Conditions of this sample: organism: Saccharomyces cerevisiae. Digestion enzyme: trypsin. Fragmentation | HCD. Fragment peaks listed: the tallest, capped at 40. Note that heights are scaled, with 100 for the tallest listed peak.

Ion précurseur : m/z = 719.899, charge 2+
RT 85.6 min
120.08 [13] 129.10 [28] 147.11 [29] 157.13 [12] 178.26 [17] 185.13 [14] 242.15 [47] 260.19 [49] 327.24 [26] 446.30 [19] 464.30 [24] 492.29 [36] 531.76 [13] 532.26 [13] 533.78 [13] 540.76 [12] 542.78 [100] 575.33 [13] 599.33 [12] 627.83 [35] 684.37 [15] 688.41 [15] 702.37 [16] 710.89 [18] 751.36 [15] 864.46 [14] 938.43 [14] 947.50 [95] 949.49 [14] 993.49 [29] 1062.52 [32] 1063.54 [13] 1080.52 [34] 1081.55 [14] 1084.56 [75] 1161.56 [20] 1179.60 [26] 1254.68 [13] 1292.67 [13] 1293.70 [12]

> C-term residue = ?
Lysine (K).

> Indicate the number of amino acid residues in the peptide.
The peptide has 14 residues.

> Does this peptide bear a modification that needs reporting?
No, there is none to report.

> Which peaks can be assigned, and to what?
147.11 = y1+ +K | 260.19 = y2+ +L | 446.30 = y4+ +SV | 575.33 = y5+ +E | 688.41 = y6+ +I | 947.50 = y9+ +GSD | 1084.56 = y10+ +H | 542.78 = y10++ | 599.33 = y11++ +I | 1254.68 = y12+ +G | 627.83 = y12++ | 684.37 = y13++ +L | 185.13 = b2+ +AL | 242.15 = b3+ +G | 492.29 = b5+ +IH | 751.36 = b8+ +GSD | 864.46 = b9+ +I | 993.49 = b10+ +E | 1080.52 = b11+ +S | 540.76 = b11++ | 1179.60 = b12+ +V | 1292.67 = b13+ +L | 129.10 = y1-H2O+ | 533.78 = y10-H2O++ | 1062.52 = b11-H2O+ | 531.76 = b11-H2O++ | 1161.56 = b12-H2O+ | 157.13 = a2+ | 464.30 = a5+ | 710.89 = parent-H2O++

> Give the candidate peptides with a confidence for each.
ALGIHGSDIESVLK (confident, 99%)

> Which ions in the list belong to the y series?
y1, y2, y4, y5, y6, y9, y10, y11, y12 and y13.

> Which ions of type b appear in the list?
b2, b3, b5, b8, b9, b10, b11, b12 and b13.

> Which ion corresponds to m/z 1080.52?
The ion observed at m/z 1080.52 is b11+. It represents the first 11 residues (ALGIHGSDIES), charge 1+.

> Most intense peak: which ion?
What appears at m/z 542.78 is y10++, namely the last 10 residues (HGSDIESVLK), charge 2+.